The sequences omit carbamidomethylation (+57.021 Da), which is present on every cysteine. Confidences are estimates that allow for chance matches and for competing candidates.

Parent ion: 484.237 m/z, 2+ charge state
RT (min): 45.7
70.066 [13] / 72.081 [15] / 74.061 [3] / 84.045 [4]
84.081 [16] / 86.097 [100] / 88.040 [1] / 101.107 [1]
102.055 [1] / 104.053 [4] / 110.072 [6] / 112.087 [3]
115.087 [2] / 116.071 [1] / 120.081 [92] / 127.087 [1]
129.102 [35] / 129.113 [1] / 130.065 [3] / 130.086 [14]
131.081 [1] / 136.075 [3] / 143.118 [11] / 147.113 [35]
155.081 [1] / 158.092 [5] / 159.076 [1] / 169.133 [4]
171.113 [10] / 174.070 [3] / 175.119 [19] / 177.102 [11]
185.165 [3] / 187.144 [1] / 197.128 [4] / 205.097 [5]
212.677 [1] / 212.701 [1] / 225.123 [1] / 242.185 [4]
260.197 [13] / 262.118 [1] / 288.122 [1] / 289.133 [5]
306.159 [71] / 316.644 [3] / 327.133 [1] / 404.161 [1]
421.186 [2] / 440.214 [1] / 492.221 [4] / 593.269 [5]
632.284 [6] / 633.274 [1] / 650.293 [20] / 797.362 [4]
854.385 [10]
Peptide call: LGFGTGEMR 99%
Mods: none; Monoisotopic mass: 966.4593 Da; Explained intensity: 68%; From protein: 4-hydroxy-tetrahydrodipicolinate synthase (dapA, N0BDG3); Measured neutral mass: 966.459 Da; Order not shown by the fragments: G6-E7
Peak annotations:
m/z 175.119: y1 +R
m/z 306.159: y2 +M
m/z 492.221: y4 +GE
m/z 593.269: y5 +T
m/z 650.293: y6 +G
m/z 797.362: y7 +F
m/z 854.385: y8 +G
m/z 171.113: b2 +LG
m/z 158.092: y1-NH3
m/z 289.133: y2-NH3
m/z 632.284: y6-H2O
m/z 316.644: y6-H2O++
m/z 143.118: a2
m/z 131.081: GT-CO internal
m/z 159.076: GT internal
m/z 177.102: GF-CO internal
m/z 205.097: GF internal
m/z 262.118: GFG internal
m/z 74.061: imm(T)
m/z 84.045: imm(E-H2O)
m/z 86.097: imm(L/I)
m/z 102.055: imm(E)
m/z 104.053: imm(M)
m/z 112.087: imm(R-NH3)
m/z 120.081: imm(F)
m/z 129.113: imm(R)

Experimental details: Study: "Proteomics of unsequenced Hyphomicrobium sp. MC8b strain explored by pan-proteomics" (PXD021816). The sample derives from Hyphomicrobium sp. MC8b. Sample conditions: strain: MC8b; material: cells; medium: mineral minimal medium; time: exponential phase; genome: PRJEB40967. Proteins were digested with trypsin. Acquisition was done on Q Exactive HF.